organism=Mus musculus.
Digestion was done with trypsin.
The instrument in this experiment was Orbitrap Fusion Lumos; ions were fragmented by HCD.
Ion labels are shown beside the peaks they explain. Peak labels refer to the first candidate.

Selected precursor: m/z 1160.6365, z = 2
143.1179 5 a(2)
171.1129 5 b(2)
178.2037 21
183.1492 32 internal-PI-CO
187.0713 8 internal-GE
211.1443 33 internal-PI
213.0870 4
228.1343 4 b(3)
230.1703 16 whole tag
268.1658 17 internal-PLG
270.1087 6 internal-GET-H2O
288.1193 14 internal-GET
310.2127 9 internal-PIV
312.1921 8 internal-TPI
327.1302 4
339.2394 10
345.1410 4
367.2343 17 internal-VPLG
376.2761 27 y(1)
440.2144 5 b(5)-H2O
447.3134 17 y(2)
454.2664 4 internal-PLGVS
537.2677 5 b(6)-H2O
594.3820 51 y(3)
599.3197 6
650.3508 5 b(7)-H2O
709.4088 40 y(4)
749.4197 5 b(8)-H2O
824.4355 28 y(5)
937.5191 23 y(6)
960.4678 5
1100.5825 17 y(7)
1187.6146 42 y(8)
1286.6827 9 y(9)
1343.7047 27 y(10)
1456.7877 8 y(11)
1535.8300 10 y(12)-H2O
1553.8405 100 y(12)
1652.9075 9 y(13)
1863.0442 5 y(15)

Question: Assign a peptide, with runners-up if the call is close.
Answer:
  GIGETPIVPLGVSYIDDFAK(tmt) (very strong)

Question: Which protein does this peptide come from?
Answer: Solute carrier organic anion transporter family member 1B2 (Slco1b2, Q9JJL3), residues 177 to 196.